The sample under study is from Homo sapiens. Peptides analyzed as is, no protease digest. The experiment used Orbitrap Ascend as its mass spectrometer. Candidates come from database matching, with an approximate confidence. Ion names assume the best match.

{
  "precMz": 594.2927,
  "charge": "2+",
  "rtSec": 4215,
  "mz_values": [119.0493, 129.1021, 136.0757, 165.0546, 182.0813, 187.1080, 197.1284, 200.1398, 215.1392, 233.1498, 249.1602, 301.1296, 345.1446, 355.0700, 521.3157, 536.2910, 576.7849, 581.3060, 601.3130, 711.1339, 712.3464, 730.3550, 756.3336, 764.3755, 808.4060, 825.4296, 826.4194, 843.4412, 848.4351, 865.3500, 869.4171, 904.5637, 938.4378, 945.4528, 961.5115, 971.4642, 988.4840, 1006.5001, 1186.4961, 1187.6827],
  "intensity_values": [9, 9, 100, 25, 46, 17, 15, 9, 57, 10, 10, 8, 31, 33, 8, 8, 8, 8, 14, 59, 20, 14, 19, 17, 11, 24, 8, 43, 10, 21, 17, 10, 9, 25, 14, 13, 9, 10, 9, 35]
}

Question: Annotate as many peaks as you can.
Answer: 182.0813 y1 +Y | 345.1446 y2 +Y | 945.4528 y7 | 730.3550 b6 | 843.4412 b7 +L | 1006.5001 b8 +Y | 581.3060 b5-H2O | 712.3464 b6-H2O | 825.4296 b7-H2O | 826.4194 b7-NH3 | 988.4840 b8-H2O | 215.1392 a2 | 536.2910 int. KMLY | 136.0757 immonium Y

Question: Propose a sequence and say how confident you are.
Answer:
- EINNKMLYY, probability 0.99

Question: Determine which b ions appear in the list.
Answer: b6, b7 and b8.

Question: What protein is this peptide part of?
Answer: Laminin subunit alpha-4 (LAMA4, Q16363), residues 397 to 405.